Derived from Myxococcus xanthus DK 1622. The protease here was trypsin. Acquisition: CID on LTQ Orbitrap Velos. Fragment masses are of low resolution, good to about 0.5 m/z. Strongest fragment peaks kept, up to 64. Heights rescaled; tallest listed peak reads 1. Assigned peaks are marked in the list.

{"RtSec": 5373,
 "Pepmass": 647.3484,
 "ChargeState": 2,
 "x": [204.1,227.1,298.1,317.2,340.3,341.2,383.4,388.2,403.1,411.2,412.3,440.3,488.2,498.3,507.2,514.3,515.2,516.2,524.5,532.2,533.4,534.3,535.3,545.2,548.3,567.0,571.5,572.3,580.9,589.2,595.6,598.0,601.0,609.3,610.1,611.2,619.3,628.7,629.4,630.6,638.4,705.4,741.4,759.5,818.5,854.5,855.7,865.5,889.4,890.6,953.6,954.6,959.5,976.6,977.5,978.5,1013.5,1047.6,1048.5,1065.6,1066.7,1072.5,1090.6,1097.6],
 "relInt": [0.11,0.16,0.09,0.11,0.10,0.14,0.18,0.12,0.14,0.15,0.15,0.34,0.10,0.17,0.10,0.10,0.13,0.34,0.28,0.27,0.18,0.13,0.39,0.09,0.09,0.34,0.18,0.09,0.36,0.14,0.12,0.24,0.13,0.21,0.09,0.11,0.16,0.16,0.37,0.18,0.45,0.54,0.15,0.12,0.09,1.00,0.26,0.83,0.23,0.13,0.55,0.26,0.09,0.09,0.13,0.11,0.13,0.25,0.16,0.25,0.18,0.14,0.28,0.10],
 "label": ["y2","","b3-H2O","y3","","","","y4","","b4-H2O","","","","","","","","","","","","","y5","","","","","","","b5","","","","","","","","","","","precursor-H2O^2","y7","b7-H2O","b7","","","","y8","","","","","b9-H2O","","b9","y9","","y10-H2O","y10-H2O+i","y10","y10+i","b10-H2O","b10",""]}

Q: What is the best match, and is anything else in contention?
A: LDSLC[Carbamidomethyl]GIFAIGK (confidence 0.99)

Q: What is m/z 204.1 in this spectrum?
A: That's y2 at m/z 204.1, in other words the last 2 residues (GK), charge 1+.

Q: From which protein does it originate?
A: Glycine--tRNA ligase beta subunit (glyS, Q1D7R9), residues 458 to 469.

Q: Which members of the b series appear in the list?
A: b5, b7, b9 and b10.

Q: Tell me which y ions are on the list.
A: y2, y3, y4, y5, y7, y8, y9 and y10.